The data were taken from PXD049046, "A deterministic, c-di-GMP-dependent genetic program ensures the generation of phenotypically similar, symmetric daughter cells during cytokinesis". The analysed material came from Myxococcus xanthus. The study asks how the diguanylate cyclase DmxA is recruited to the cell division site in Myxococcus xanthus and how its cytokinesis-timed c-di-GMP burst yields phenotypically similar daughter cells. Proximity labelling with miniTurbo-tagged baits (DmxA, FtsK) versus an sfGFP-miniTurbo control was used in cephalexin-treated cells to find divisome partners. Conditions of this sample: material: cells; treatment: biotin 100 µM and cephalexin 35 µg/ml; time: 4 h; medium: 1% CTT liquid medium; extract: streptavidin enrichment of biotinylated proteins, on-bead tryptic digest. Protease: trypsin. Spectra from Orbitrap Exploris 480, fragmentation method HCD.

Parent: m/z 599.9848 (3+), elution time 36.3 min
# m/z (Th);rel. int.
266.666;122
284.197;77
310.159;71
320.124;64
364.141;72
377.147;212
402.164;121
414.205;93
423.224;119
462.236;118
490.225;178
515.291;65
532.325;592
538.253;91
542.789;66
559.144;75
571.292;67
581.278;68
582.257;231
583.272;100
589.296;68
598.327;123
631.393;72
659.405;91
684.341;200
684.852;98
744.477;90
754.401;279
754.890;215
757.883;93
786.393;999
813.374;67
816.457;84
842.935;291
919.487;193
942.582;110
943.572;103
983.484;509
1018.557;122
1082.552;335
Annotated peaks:
- y3, 423.224
- y4, 538.253
- y6, 813.374
- y8, 983.484
- y9, 1082.552
- y10^2+, 598.327
- y12^2+, 684.341
- y13^2+, 757.883
- y14^2+, 786.393
- y15^2+, 842.935
- b3, 284.197
- y8-CH4SO, 919.487
- y9-CH4SO, 1018.557
- int(FGD), 320.124
- int(GFGD), 377.147
Assignment: ILGFGDIVGLM[Oxidation]KDFEK [very high, 99%]
Modifications: oxidation on M11; Monoisotopic mass: 1796.9383 Da; Error: -3.2 ppm; Explained intensity: 52%; Bond coverage: 10 of 15; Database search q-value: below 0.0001; Protein match: Signal recognition particle protein (ffh, A0AAE6G2Y4); Protein positions: 303-318; Observed mass: 1796.933 Da